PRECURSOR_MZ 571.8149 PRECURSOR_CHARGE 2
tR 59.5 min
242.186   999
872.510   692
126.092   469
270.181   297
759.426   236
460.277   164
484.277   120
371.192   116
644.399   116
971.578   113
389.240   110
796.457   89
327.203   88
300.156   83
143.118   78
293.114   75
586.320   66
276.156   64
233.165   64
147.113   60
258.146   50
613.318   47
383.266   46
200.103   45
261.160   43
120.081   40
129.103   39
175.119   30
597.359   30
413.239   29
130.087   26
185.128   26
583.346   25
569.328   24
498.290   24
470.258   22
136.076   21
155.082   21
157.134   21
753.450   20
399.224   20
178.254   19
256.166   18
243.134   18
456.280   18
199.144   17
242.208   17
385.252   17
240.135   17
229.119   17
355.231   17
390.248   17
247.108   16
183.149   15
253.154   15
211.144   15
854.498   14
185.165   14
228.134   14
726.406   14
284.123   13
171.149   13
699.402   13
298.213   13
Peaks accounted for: 147.113 = y1; 586.320 = y6; 699.402 = y7; 796.457 = y8; 200.103 = b3; 129.103 = y1-H2O; 130.087 = y1-NH3; 120.081 = F immonium
Best hit: GAAFPLPEGVGK (0.90)
Modified residues: none
Elemental formula: C53H83N13O15
Explained intensity: 7%
Bond coverage: 5 of 11
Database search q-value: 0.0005

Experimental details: Sample from Moorella thermoacetica ATCC 39073. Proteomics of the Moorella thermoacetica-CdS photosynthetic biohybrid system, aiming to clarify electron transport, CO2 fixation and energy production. Conditions of this sample: strain: ATCC 39073. The peptides come from proteins digested with trypsin. Note that the data were acquired on Orbitrap Fusion Lumos with HCD fragmentation.